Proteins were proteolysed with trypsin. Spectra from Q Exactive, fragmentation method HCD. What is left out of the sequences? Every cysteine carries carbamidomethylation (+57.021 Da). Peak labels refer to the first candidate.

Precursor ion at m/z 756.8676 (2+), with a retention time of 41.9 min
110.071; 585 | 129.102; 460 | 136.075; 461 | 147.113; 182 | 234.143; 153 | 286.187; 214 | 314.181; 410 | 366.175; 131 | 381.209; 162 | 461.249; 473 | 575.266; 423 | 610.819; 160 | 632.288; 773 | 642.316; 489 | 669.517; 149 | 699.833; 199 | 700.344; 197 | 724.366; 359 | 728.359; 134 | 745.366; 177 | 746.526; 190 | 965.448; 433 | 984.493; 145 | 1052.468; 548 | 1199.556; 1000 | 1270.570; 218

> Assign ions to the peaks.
{"129.102": "y1-H2O", "136.075": "Y immonium", "147.113": "y1", "234.143": "y2", "286.187": "a2", "314.181": "b2", "461.249": "b3", "575.266": "y5", "632.288": "y6", "745.366": "y7", "965.448": "y9", "1199.556": "y11", "1270.570": "y12"}

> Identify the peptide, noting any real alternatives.
K(gg)AFSGYLGPDESK (0.99)

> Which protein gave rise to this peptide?
S-formylglutathione hydrolase (Esd, Q9R0P3), residues 186 to 198.

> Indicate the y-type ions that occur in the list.
y1, y2, y5, y6, y7, y9, y11 and y12.

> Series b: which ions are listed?
b2 and b3.